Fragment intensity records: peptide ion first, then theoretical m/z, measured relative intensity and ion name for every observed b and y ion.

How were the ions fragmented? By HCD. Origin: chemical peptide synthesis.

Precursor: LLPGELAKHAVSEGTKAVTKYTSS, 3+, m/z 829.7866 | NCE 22
(193.082) 4 y2, (227.175) 49 b2, (294.130) 6 y3, (457.193) 6 y4, (510.292) 3 b5,
(565.340) 4 b11++, (571.806) 13 y11++, (585.288) 4 y5, (623.376) 3 b6, (686.336) 9 y6,
(694.413) 5 b7, (701.888) 3 b14++, (729.378) 8 y14++, (752.412) 4 b15++, (764.896) 4 y15++,
(785.404) 7 y7, (816.459) 19 b16++, (822.508) 6 b8, (833.426) 33 y16++, (851.978) 10 b17++,
(856.441) 13 y8, (897.473) 7 y17++, (901.512) 9 b18++, (932.992) 10 y18++, (952.036) 6 b19++,
(984.536) 9 y9, (989.534) 15 y19++, (1016.083) 10 b20++, (1082.566) 10 y21++, (1097.615) 8 b21++,
(1131.092) 100 y22++, (1358.680) 6 y13

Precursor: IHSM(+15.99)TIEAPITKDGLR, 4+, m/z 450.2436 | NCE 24
(175.119) 1 y1, (251.150) 3 b2, (293.636) 3 b5++, (300.515) 4 y8+++, (338.182) 1 b3,
(401.743) 1 y7++, (450.269) 100 y8++, (460.251) 3 y4, (485.218) 3 b4, (485.788) 14 y9++,
(550.309) 40 y10++, (562.294) 1 y15+++, (586.265) 13 b5, (588.346) 3 y5, (606.851) 3 y11++,
(657.375) 1 y12++, (689.394) 9 y6, (699.349) 1 b6, (802.478) 5 y7, (899.531) 3 y8

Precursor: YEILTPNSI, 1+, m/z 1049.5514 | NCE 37
(132.102) 1 y1, (219.134) 6 y2, (293.113) 100 b2, (333.177) 8 y3, (406.197) 18 b3,
(430.230) 23 y4, (519.281) 1 b4, (531.277) 3 y5

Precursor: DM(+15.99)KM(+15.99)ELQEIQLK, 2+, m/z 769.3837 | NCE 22
(147.113) 13 y1, (260.197) 16 y2, (263.070) 9 b2, (388.255) 17 y3, (391.165) 14 b3,
(501.340) 17 y4, (630.382) 9 y5, (638.352) 22 y10++, (696.331) 17 b11++, (711.870) 100 y11++,
(758.441) 12 y6, (1000.567) 12 y8, (1037.428) 11 b8, (1147.603) 28 y9, (1150.512) 10 b9

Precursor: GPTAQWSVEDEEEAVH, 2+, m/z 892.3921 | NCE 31
(155.081) 20 b2, (156.077) 100 y1, (255.145) 25 y2, (256.129) 38 b3, (326.182) 27 y3,
(327.166) 27 b4, (455.225) 45 y4, (584.267) 14 y5, (641.304) 20 b6, (713.310) 19 y6,
(728.336) 6 b7, (827.405) 5 b8, (828.337) 21 y7, (957.380) 37 y8, (1056.448) 27 y9,
(1143.480) 73 y10, (1329.559) 62 y11, (1457.618) 8 y12, (1528.655) 6 y13

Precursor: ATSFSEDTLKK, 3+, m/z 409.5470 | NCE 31
(147.113) 32 y1, (173.092) 38 b2, (245.173) 8 y4++, (275.208) 18 y2, (388.292) 6 y3,
(410.724) 18 y7++, (484.258) 24 y8++, (489.340) 12 y4, (527.774) 20 y9++, (578.298) 5 y10++,
(604.366) 20 y5, (733.409) 19 y6, (820.441) 100 y7, (967.509) 12 y8, (1054.542) 4 y9

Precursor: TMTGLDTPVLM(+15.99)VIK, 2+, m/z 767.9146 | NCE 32
(147.113) 13 y1, (233.095) 76 b2, (260.197) 12 y2, (334.143) 19 b3, (359.265) 11 y3,
(391.165) 11 b4, (408.257) 4 y7++, (458.780) 2 y8++, (504.249) 6 b5, (506.301) 20 y4,
(619.276) 4 b6, (619.385) 16 y5, (718.453) 5 y6, (720.323) 4 b7, (815.506) 100 y7,
(916.554) 47 y8, (1031.581) 69 y9, (1144.665) 14 y10, (1201.686) 31 y11, (1302.734) 34 y12